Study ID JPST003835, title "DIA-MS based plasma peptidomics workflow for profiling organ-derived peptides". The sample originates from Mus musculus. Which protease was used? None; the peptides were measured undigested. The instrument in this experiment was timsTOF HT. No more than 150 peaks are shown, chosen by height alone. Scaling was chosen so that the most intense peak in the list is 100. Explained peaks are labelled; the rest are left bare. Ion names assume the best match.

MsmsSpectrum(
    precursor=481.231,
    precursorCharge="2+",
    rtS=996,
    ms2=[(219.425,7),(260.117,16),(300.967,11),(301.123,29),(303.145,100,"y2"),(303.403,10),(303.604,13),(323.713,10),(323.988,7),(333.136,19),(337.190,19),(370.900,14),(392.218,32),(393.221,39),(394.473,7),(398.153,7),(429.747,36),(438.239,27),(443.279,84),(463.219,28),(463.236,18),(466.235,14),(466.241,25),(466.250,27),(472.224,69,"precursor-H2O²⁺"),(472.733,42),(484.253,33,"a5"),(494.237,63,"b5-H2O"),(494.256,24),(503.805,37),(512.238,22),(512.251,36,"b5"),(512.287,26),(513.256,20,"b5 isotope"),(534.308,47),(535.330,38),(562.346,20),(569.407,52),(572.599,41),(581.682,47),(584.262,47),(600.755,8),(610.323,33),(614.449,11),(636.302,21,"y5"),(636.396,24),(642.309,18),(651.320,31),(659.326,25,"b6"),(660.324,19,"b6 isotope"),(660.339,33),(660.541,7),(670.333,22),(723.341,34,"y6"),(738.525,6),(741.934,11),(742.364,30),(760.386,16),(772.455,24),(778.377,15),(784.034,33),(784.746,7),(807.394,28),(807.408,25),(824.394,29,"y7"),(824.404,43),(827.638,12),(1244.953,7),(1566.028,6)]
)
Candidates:
#1 HTSSVFFH (98%)
Mods: none; Matched intensity: 24%; Bond coverage: 5 of 7; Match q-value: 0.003; Protein: Alanine--glyoxylate aminotransferase 2, mitochondrial (Agxt2, Q3UEG6); Location: 135-142